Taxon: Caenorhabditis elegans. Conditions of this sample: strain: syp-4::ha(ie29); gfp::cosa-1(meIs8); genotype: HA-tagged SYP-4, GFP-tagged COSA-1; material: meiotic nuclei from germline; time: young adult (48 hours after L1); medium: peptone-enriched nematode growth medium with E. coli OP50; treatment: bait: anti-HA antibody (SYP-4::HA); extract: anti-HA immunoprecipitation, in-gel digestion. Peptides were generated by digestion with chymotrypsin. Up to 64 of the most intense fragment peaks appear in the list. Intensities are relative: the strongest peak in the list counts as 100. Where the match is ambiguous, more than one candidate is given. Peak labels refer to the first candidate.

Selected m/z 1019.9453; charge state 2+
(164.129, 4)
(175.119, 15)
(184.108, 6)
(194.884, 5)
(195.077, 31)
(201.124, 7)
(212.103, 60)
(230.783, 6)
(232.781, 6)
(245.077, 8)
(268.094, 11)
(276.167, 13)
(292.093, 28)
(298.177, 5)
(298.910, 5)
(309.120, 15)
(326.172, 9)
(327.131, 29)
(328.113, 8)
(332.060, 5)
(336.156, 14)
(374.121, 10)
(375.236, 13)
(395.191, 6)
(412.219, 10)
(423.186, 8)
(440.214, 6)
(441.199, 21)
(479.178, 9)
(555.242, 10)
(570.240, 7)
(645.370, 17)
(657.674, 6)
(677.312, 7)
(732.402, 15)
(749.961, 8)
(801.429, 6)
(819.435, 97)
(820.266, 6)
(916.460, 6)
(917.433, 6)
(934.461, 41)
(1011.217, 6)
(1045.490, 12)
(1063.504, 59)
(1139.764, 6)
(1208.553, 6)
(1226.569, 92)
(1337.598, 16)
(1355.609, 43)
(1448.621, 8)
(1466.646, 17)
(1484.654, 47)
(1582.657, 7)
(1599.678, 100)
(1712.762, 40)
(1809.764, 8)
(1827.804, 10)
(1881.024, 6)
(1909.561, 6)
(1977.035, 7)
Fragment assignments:
175.119  y1 +R
276.167  y2 +T
375.236  y3 +V
645.370  y6 +GNV
732.402  y7 +S
819.435  y8 +S
934.461  y9 +D
1063.504  y10 +E
1226.569  y11 +Y
1355.609  y12 +E
1484.654  y13 +E
1599.678  y14 +D
1712.762  y15 +I
1827.804  y16 +D
212.103  b2 +NP
327.131  b3 +D
440.214  b4 +I
555.242  b5 +D
801.429  y8-H2O
917.433  y9-NH3
1045.490  y10-H2O
1208.553  y11-H2O
1337.598  y12-H2O
1466.646  y13-H2O
1582.657  y14-NH3
195.077  b2-NH3
309.120  b3-H2O
423.186  b4-NH3
184.108  a2
412.219  a4
201.124  int. VT
245.077  int. DE
326.172  int. PDI
374.121  int. DEE
441.199  int. PDID
570.240  int. PDIDE
Proposed peptides: {"NPDIDEEYEDSSGNVVTR": "almost certain, 99%"}
Mods: none
Chemical formula: C83H127N23O37
Theoretical neutral mass: 2037.8763 Da
Mass error: -0.1 ppm
Cleavages seen: 14 of 17
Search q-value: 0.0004
Protein: Matrin-type domain-containing protein (prp-9, Q22469)
Protein positions: 471-488
Organism: Caenorhabditis elegans
Measured neutral mass: 2037.876 Da
Residues the ladder does not order: N1-P2, G13-V15